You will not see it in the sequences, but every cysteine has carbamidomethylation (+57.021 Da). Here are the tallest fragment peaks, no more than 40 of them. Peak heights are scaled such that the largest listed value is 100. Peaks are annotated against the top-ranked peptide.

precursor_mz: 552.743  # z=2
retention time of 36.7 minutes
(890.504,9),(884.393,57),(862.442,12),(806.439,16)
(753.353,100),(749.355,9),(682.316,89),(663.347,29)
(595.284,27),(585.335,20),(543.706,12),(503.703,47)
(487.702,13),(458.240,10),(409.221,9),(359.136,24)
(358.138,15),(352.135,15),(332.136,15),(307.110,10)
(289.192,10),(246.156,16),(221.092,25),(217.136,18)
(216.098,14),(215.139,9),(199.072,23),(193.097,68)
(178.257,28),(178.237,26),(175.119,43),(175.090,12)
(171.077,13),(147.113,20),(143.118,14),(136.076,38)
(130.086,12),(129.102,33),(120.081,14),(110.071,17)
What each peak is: y1 +R at 175.119, y3 +FS at 409.221, y5 +GE at 595.284, y6 +S at 682.316, y7 +A at 753.353, y8 +M at 884.393, b2 +GY at 221.092, b3 +M at 352.135, a2 at 193.097, int ASG at 216.098, F immonium at 120.081, Y immonium at 136.076
Top hit: GYMASGEFSR
Estimated probability: 99%
Other contenders: none
Modified residues: none
Calculated monoisotopic mass: 1103.4706 Da
Share of listed intensity explained: 50%
Bonds covered: 6 of 9
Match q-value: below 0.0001
Measured neutral mass: 1103.471 Da

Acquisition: The specimen is from Moorella thermoacetica ATCC 39073. Cleaved with trypsin. These are HCD spectra acquired on Orbitrap Fusion Lumos.